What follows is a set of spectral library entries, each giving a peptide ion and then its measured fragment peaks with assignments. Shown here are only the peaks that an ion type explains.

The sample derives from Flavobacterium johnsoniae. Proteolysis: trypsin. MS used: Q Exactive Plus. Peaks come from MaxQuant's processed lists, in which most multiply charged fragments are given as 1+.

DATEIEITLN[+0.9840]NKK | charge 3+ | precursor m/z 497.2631
129.102 : 48 y1-H2O;
130.086 : 15 y1-NH3;
147.112 : 23 y1;
159.076 : 100 a2;
187.071 : 33 b2;
187.144 : 10 internal IT-CO;
197.129 : 9 internal IT-H2O;
203.102 : 21 internal TE-CO;
213.087 : 6 internal TE-H2O;
215.139 : 25 internal IT;
225.122 : 7 internal EI-H2O;
231.097 : 33 internal TE;
243.133 : 22 internal EI;
270.108 : 10 b3-H2O;
275.207 : 4 y2;
288.118 : 5 b3;
326.171 : 5 internal TEI-H2O;
344.181 : 10 internal TEI;
358.171 : 6 internal N[+0.9840]NK;
359.708 : 6 y6(2+);
389.249 : 26 y3;
471.768 : 9 y8-H2O(2+);
473.226 : 10 internal TEIE;
504.277 : 67 y4;
537.313 : 11 y9(2+);
592.828 : 6 y10-H2O(2+);
601.834 : 4 y10(2+);
617.361 : 38 y5;
641.278 : 8 b6-H2O;
718.407 : 56 y6;
754.363 : 6 b7-H2O;
831.490 : 29 y7;
960.528 : 29 y8
Confidence: 95%

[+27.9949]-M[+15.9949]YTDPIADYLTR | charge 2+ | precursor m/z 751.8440
136.076 : 39 immonium Y;
159.076 : 4 internal AD-CO;
175.118 : 6 y1;
176.038 : 7 b1;
183.149 : 9 internal PI-CO;
187.071 : 2 internal AD;
211.144 : 4 internal PI;
276.168 : 6 y2;
311.105 : 8 a2;
321.090 : 3 b2-H2O;
339.101 : 7 b2;
389.250 : 3 y3;
397.208 : 2 internal DPIA;
422.136 : 10 b3-H2O;
440.148 : 5 b3;
474.759 : 8 y8(2+);
537.163 : 8 b4-H2O;
552.313 : 12 y4;
667.338 : 9 y5;
738.376 : 27 y6;
742.839 : 4 p-H2O(2+);
851.451 : 6 y7;
948.513 : 100 y8;
1063.537 : 20 y9;
1164.575 : 16 y10
Confidence: 90%

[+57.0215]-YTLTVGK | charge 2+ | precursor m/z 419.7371
72.081 : 3 immonium V;
84.081 : 4 immonium K-NH3;
86.097 : 3 immonium L/I;
129.102 : 7 y1-H2O;
130.087 : 3 y1-NH3;
136.076 : 16 immonium Y;
147.113 : 7 y1;
186.124 : 5 y2-H2O;
187.144 : 1 internal TL-CO;
193.097 : 100 a1;
197.128 : 2 internal TL-H2O;
204.134 : 24 y2;
215.139 : 4 internal TL;
294.144 : 6 a2;
298.176 : 4 internal TLT-H2O;
303.202 : 17 y3;
304.129 : 5 b2-H2O;
316.186 : 3 internal TLT;
322.139 : 4 b2;
404.250 : 18 y4;
407.230 : 1 a3;
417.214 : 1 b3-H2O;
499.325 : 3 y5-H2O;
517.334 : 30 y5;
518.261 : 2 b4-H2O;
600.374 : 2 y6-H2O;
618.382 : 27 y6
Confidence: 85%